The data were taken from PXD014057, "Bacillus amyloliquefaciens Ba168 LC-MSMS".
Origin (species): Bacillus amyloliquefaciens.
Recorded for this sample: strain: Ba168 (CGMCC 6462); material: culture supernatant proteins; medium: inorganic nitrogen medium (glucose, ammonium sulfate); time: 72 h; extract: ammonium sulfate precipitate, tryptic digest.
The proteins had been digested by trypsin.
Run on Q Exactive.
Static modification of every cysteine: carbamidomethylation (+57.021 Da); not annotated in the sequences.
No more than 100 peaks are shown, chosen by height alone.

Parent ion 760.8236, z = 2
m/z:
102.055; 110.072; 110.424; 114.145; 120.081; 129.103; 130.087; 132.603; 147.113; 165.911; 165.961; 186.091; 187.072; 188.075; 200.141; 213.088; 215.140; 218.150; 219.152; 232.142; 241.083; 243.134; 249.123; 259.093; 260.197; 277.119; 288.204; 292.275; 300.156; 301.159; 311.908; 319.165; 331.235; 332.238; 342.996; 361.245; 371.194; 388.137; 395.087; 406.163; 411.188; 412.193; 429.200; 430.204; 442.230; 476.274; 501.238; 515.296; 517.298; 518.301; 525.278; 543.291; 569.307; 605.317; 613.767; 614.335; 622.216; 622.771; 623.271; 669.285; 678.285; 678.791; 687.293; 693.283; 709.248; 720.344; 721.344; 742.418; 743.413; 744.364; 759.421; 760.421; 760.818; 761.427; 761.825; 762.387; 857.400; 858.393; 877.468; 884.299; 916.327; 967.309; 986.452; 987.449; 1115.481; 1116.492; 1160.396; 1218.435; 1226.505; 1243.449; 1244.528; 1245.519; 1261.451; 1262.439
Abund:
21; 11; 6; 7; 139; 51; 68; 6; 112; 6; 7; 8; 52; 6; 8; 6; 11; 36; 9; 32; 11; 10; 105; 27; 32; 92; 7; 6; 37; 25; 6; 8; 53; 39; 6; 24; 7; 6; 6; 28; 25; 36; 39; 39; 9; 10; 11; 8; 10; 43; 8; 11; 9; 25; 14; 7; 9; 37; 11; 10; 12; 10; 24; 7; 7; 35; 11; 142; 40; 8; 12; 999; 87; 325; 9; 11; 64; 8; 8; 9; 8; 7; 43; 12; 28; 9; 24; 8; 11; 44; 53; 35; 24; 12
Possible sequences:
- FEEEEHDEDTIK, 0.99
Modifications: none
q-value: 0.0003
Protein match: Polyribonucleotide nucleotidyltransferase (pnp, A0AAP7N8K8)
Location: 281-292
Neutral mass: 1519.633 Da
Interpreted peaks:
102.055 imm. E
110.072 imm. H
120.081 imm. F
129.103 y1-H2O
130.087 y1-NH3
147.113 y1
215.140 internal TI
241.083 internal EE-H2O
249.123 a2
259.093 internal EE
260.197 y2
277.119 b2
361.245 y3
388.137 internal EEE
406.163 b3
429.200 y7²⁺
476.274 y4
605.317 y5
613.767 y10-H2O²⁺
622.216 b10-H2O²⁺
622.771 y10²⁺
623.271 y10²⁺ iso1
678.285 y11-H2O²⁺
678.791 y11-H2O²⁺ iso1
687.293 y11²⁺
720.344 y6
721.344 y6 iso1
857.400 y7
916.327 b7
986.452 y8
987.449 y8 iso1
1115.481 y9
1116.492 y9 iso1
1160.396 b9
1226.505 y10-H2O
1243.449 b10-H2O
1244.528 y10
1261.451 b10